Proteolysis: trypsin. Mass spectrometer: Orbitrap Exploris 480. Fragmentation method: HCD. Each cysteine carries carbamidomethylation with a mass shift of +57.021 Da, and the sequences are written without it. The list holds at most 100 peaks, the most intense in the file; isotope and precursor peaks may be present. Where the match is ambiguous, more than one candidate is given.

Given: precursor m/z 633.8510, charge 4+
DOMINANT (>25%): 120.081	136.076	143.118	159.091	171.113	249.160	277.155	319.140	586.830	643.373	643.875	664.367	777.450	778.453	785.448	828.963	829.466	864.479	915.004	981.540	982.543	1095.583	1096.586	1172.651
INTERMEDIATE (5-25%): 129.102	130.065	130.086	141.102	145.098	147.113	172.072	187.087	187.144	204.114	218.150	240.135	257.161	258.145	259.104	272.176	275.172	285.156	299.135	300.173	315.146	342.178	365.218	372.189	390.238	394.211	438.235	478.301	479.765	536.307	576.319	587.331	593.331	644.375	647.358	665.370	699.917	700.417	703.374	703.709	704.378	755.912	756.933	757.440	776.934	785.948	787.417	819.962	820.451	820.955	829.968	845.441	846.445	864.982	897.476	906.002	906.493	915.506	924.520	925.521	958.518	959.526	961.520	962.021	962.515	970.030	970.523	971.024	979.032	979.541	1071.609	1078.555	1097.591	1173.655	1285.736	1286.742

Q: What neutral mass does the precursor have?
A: 2531.375 Da, calculated as (m/z − 1.00728) × 4.

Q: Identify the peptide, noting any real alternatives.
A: IYLWQTASGNLLTIINRHYQK, probability 0.99

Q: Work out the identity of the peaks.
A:
147.113  y1 +K
275.172  y2 +Q
438.235  y3 +Y
845.441  y6 +NRH
958.518  y7 +I
479.765  y7^2
1071.609  y8 +I
536.307  y8^2
1172.651  y9 +T
586.830  y9^2
1285.736  y10 +L
643.373  y10^2
699.917  y11^2 +L
756.933  y12^2 +N
785.448  y13^2 +G
828.963  y14^2 +S
864.479  y15^2 +A
915.004  y16^2 +T
979.032  y17^2 +Q
277.155  b2 +IY
390.238  b3 +L
576.319  b4 +W
704.378  b5 +Q
129.102  y1-18
130.086  y1-17
257.161  y2-18
258.145  y2-17
776.934  y13-17^2
819.962  y14-18^2
820.451  y14-17^2
906.002  y16-18^2
906.493  y16-17^2
970.030  y17-18^2
787.417  b6-18
249.160  a2
172.072  int. GN
259.104  int. SGN
272.176  int. LW-28
285.156  int. GNL
300.173  int. LW
315.146  int. WQ
372.189  int. SGNL
136.076  Imm-Y
159.091  Imm-W
587.331  y9^2+i
643.875  y10^2+i
644.375  y10^2+2i
700.417  y11^2+i
757.440  y12^2+i
785.948  y13^2+i
820.955  y14-17^2+i
829.466  y14^2+i
829.968  y14^2+2i
846.445  y6+i
864.982  y15^2+i
915.506  y16^2+i
959.526  y7+i
979.541  y17^2+i
1173.655  y9+i
1286.742  y10+i

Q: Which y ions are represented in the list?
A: y1, y2, y3, y6, y7, y8, y9, y10, y11, y12, y13, y14, y15, y16 and y17.